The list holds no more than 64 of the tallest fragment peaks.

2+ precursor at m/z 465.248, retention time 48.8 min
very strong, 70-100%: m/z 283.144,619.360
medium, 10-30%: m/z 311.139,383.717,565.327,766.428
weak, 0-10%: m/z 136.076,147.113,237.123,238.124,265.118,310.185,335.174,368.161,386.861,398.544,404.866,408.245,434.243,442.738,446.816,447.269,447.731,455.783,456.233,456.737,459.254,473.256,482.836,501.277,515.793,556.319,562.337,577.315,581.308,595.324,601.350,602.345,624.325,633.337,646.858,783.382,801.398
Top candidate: YFGKVGMK
Certainty: firm, 99%
Matched intensity: 72%
Protein: Large ribosomal subunit protein uL15 (RPL27A, P46776)
Residues: 52-59
Precursor neutral mass: 928.481 Da
Residues whose order the peaks leave open: G6-M7
Peaks accounted for: immonium Y 136.076, y1 147.113, a2 283.144, y6^2 310.185, b2 311.139, y3 335.174, b3 368.161, y7^2 383.717, y4 434.243, p-17^2 456.737, y5 562.337, b5-18 577.315, b5 595.324, y6 619.360, y7 766.428, b7 783.382

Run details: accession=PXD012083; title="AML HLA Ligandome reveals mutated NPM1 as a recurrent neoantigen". Organism: Homo sapiens. Experimental condition: material: peripheral blood mononuclear cells; clinical group: acute myeloid leukemia; extract: HLA-bound peptides (immunoprecipitation). Prep note: protease digestion skipped. Note that fragmentation was by CID.